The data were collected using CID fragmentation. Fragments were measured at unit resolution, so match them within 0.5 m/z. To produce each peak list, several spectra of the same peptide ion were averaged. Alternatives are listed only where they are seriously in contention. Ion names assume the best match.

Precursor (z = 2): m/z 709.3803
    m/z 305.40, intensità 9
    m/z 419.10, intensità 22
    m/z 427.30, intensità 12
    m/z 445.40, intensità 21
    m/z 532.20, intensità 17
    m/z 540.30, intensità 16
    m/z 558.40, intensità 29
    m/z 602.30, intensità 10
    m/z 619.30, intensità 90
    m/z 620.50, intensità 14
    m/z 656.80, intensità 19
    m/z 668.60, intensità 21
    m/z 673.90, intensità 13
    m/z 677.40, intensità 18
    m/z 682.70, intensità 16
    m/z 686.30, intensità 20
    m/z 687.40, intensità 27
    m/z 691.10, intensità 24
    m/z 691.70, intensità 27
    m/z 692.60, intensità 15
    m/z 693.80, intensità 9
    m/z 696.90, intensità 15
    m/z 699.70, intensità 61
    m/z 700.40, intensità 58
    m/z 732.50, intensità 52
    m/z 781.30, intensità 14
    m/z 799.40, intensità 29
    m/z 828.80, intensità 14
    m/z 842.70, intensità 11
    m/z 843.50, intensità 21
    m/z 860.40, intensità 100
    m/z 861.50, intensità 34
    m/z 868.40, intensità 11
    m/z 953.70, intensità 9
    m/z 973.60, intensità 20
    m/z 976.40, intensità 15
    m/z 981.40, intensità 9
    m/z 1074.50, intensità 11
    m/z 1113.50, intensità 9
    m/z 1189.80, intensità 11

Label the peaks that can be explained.
305.40 → y3 +SAK
419.10 → y4 +N
532.20 → y5 +L
619.30 → y6 +S
732.50 → y7 +L
860.40 → y8 +Q
973.60 → y9 +I
1074.50 → y10 +T
1189.80 → y11 +D
445.40 → b4
558.40 → b5 +I
686.30 → b6 +Q
799.40 → b7 +L
1113.50 → b10 +SLN
602.30 → y6-17
843.50 → y8-17
427.30 → b4-18
540.30 → b5-18
781.30 → b7-18
868.40 → b8-18
981.40 → b9-18
700.40 → precursor-18^2
861.50 → y8 isotope

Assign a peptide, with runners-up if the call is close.
IDDTIQLSLNSAK
Chance of being right: 99%

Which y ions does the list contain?
y3, y4, y5, y6, y7, y8, y9, y10 and y11.